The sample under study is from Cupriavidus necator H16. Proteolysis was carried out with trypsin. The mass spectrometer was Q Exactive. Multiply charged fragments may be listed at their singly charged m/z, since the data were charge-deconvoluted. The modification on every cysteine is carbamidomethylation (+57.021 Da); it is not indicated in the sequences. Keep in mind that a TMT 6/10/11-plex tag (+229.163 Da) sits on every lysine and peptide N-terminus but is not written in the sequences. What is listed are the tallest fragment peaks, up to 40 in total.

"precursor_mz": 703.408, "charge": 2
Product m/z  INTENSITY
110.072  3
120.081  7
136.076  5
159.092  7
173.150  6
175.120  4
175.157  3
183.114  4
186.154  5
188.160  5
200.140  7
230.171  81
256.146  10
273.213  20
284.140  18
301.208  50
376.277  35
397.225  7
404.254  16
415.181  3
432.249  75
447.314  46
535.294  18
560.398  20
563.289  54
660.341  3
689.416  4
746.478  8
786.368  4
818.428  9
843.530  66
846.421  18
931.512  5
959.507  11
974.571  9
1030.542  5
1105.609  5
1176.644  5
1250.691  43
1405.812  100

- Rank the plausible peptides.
  AMMPWIAK [high, 99%]

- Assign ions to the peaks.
  1405.812 -> prec; 230.171 -> tag ion; 432.249 -> b2; 843.530 -> y5; 563.289 -> b3; 301.208 -> b1; 447.314 -> y2; 376.277 -> y1; 273.213 -> a1; 560.398 -> y3; 284.140 -> int. PW; 535.294 -> a3; 846.421 -> b5; 404.254 -> a2; 959.507 -> b6; 256.146 -> int. PW-CO; 974.571 -> y6; 818.428 -> a5; 746.478 -> y4; 159.092 -> Imm-W; 397.225 -> int. PWI; 1105.609 -> y7; 1030.542 -> b7; 931.512 -> a6; 660.341 -> b4; 415.181 -> int. MPW

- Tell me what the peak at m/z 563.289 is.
  The peak at m/z 563.289 is the ion b3, which here means the first 3 residues (AMM), charge 1+.

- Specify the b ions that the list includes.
  b1, b2, b3, b4, b5, b6 and b7.